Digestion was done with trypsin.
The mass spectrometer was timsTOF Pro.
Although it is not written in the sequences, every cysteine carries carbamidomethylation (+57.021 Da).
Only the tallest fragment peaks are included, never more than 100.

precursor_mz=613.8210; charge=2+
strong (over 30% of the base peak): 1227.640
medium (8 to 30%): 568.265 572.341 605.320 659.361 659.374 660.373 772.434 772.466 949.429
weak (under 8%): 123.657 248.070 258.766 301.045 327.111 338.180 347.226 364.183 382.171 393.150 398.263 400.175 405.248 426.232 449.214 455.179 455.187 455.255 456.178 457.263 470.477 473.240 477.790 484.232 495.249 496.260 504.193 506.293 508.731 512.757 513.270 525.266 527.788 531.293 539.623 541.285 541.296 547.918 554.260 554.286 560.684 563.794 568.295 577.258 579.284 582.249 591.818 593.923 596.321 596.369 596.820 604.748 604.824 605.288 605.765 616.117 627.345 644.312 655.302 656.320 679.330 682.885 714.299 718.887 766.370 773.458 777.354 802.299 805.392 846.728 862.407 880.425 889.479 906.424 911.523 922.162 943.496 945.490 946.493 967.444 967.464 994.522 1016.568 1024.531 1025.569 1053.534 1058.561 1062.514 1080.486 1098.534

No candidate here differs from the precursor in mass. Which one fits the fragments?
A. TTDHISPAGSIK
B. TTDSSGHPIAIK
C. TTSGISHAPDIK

A (TTDHISPAGSIK). The b and y ions that match come to 12 for A, 4 for B and 3 for C.

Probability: 99%
Peak identities:
772.466 y8
572.341 y6
568.265 b5
949.429 b10-H2O
605.320 parent-NH3 2+
659.374 y7
655.302 b6
455.255 y9 2+
338.180 int. HIS
1024.531 y10
347.226 y3
604.824 parent-H2O 2+
862.407 b9-H2O
554.286 y11-H2O 2+
1062.514 b11-H2O
484.232 b10 2+
880.425 b9
426.232 int. PAGSI
967.444 b10
455.187 b4
805.392 b8-H2O